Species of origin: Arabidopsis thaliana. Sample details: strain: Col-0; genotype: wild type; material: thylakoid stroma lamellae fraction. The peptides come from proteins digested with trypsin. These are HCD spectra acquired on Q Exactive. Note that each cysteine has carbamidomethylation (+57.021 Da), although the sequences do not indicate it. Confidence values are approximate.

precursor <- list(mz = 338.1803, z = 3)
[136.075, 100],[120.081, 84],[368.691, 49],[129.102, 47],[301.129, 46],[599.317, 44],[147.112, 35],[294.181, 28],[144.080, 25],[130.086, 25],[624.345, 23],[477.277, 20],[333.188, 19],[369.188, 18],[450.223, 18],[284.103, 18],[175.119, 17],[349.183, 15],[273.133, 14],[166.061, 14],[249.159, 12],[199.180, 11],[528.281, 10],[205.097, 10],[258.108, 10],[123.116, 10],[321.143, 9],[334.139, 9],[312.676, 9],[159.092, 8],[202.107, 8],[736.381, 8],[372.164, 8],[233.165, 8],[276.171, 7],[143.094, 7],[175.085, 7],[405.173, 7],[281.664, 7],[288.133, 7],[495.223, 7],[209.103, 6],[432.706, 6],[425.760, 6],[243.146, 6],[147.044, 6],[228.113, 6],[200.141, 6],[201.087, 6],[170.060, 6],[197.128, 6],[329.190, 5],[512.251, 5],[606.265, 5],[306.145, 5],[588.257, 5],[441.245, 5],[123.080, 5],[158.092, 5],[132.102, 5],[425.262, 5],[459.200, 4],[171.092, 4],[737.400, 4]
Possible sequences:
#1 IYHASFFK | 0.99
PTMs: none | Formula: C51H69N11O11 | Error: +1.3 ppm | Explained intensity: 59% | Bond coverage: 7 of 7 | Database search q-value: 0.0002 | Precursor neutral mass: 1011.519 Da | Order not shown by the fragments: none
Marked peaks:
[136.075, 100] (immonium Y),[120.081, 84] (immonium F),[368.691, 49] (y6++),[129.102, 47] (y1-H2O+),[301.129, 46] (int YH),[599.317, 44] (y5+),[147.112, 35] (y1+),[294.181, 28] (y2+),[144.080, 25] (?),[130.086, 25] (y1-NH3+),[624.345, 23] (?),[477.277, 20] (?),[333.188, 19] (?),[369.188, 18] (?),[450.223, 18] (y7++),[284.103, 18] (?),[175.119, 17] (?),[349.183, 15] (?),[273.133, 14] (int YH-CO),[166.061, 14] (?),[249.159, 12] (a2+),[199.180, 11] (?),[528.281, 10] (y4+),[205.097, 10] (?),[258.108, 10] (?),[123.116, 10] (?),[321.143, 9] (?),[334.139, 9] (?),[312.676, 9] (?),[159.092, 8] (?),[202.107, 8] (?),[736.381, 8] (y6+),[372.164, 8] (int YHA),[233.165, 8] (?),[276.171, 7] (y2-H2O+),[143.094, 7] (?),[175.085, 7] (?),[405.173, 7] (?),[281.664, 7] (?),[288.133, 7] (int ASF-H2O),[495.223, 7] (?),[209.103, 6] (int HA),[432.706, 6] (?),[425.760, 6] (?),[243.146, 6] (?),[147.044, 6] (?),[228.113, 6] (?),[200.141, 6] (?),[201.087, 6] (?),[170.060, 6] (?),[197.128, 6] (?),[329.190, 5] (?),[512.251, 5] (?),[606.265, 5] (?),[306.145, 5] (int ASF),[588.257, 5] (?),[441.245, 5] (y3+),[123.080, 5] (?),[158.092, 5] (?),[132.102, 5] (?),[425.262, 5] (?),[459.200, 4] (int YHAS),[171.092, 4] (?),[737.400, 4] (?)